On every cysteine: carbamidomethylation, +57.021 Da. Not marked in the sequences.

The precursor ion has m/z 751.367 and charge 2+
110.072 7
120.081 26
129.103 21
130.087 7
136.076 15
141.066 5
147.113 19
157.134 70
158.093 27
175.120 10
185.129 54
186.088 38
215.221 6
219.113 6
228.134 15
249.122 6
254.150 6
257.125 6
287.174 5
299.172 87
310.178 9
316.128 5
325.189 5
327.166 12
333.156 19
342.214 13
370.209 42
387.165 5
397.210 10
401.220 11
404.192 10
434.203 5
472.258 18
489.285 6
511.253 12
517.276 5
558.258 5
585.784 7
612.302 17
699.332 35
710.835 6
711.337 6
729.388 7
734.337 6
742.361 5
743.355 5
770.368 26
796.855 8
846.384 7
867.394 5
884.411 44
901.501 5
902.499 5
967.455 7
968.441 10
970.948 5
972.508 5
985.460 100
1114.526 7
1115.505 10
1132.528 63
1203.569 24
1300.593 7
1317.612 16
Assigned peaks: {"147.113": "y1", "310.178": "y2", "397.210": "y3", "511.253": "y4", "612.302": "y5", "699.332": "y6", "770.368": "y7", "884.411": "y8", "985.460": "y9", "1132.528": "y10", "1203.569": "y11", "1317.612": "y12", "185.129": "b2", "299.172": "b3", "370.209": "b4", "517.276": "b5", "129.103": "y1-18", "130.087": "y1-17", "867.394": "y8-17", "967.455": "y9-18", "968.441": "y9-17", "1114.526": "y10-18", "1115.505": "y10-17", "558.258": "y10-17^2", "1300.593": "y12-17", "157.134": "a2", "342.214": "a4", "489.285": "a5", "742.361": "p-18^2", "158.093": "internal NA-28", "186.088": "internal NA", "219.113": "internal AF", "228.134": "internal LN", "249.122": "internal FT", "333.156": "internal NAF", "434.203": "internal NAFT", "120.081": "immonium F", "136.076": "immonium Y"}
What it could be:
  ALNAFTNASTNSYK (secure, 99%)
Mods: none | Chemical formula: C65H100N18O23 | Matched intensity: 83% | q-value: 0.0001 | Neutral mass: 1500.719 Da

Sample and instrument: The protein sample was treated with trypsin for digestion. Peptides were fragmented with HCD and the spectra were recorded on Q Exactive HF-X.